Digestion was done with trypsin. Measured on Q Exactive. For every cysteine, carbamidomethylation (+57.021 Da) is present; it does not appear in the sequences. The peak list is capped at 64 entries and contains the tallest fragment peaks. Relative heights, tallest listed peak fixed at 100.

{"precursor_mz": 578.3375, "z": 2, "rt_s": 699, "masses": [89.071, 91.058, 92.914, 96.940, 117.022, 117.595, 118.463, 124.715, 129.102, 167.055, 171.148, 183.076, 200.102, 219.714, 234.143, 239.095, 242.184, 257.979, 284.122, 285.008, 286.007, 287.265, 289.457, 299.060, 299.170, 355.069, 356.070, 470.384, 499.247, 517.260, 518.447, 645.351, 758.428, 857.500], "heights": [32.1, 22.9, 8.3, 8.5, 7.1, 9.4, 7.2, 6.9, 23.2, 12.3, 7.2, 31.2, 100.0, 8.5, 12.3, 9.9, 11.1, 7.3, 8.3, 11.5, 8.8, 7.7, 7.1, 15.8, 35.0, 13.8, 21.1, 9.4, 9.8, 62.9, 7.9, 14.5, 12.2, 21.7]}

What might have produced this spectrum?
* AQVVLKPGESK (0.99)

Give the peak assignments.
{"y1-H2O": 129.102, "b2-NH3": 183.076, "b2": 200.102, "y2": 234.143, "internal-LK": 242.184, "internal-PGE": 284.122, "b3": 299.170, "y5-H2O": 499.247, "y5": 517.260, "y6": 645.351, "y7": 758.428, "y8": 857.500}

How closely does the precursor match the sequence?
Taking 578.3402 as the calculated m/z, the error equals -4.7 ppm.

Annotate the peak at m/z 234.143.
The ion at m/z 234.143 is y2, corresponding to the last 2 residues (SK), charge 1+.

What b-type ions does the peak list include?
b2 and b3.